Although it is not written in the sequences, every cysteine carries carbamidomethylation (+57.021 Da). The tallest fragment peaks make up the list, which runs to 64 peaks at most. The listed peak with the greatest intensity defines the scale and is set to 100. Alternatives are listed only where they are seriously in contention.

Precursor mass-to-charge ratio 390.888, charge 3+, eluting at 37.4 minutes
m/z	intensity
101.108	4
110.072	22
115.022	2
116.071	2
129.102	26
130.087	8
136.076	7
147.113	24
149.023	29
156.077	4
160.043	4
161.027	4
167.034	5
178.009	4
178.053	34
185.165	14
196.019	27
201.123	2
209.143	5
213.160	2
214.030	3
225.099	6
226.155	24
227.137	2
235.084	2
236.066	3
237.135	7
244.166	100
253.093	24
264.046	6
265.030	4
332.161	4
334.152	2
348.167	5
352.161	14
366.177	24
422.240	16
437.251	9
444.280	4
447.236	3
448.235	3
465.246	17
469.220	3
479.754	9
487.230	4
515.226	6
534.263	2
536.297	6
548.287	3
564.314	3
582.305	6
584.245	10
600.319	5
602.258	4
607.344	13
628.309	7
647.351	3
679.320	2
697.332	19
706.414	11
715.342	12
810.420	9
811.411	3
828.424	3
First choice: VLDHVYSIPK 99%
Molecular formula: C55H87N13O15; Matched intensity: 57%; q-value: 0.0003; Measured neutral mass: 1169.642 Da
Interpreted peaks: 101.108 imm. K; 110.072 imm. H; 129.102 y1-H2O; 130.087 y1-NH3; 136.076 imm. Y; 147.113 y1; 185.165 a2; 213.160 b2; 226.155 y2-H2O; 227.137 y2-NH3; 244.166 y2; 352.161 internal DHV; 366.177 internal LDH; 422.240 y7^2; 437.251 a4; 444.280 y4; 447.236 b4-H2O; 465.246 b4; 479.754 y8^2; 487.230 internal HVYS; 515.226 internal DHVY; 536.297 y9^2; 564.314 b5; 607.344 y5; 706.414 y6

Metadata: The protease here was trypsin. Fragmentation was carried out by HCD, with Q Exactive as the instrument.